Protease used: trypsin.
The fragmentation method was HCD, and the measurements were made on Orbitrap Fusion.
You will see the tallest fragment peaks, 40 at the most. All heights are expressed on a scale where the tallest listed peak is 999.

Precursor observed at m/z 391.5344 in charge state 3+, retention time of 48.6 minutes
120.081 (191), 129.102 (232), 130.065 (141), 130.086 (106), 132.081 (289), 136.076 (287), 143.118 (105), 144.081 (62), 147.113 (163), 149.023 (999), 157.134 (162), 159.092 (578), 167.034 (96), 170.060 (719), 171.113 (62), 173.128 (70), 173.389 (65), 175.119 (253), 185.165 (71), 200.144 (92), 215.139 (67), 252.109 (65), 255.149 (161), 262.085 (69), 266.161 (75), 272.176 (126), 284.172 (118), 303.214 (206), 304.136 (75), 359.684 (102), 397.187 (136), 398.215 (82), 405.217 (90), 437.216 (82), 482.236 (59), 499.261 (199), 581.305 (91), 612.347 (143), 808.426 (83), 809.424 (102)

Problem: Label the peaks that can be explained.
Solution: 147.113 y1 +K, 284.172 y2 +H, 398.215 y3 +N, 499.261 y4 +T, 612.347 y5 +L, 437.216 y8²⁺ +GGM(ox), 129.102 y1-H2O, 130.086 y1-NH3, 266.161 y2-H2O, 482.236 y4-NH3, 809.424 y8-CH4SO, 405.217 y8-CH4SO²⁺, 272.176 a2, 262.085 internal-GGM(ox), 159.092 Imm-W

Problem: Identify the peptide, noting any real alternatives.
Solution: WLGGM(ox)LTNHK
How sure: 0.99

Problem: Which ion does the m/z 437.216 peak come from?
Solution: The ion at m/z 437.216 is y8²⁺, corresponding to the last 8 residues (GGMLTNHK), charge 2+.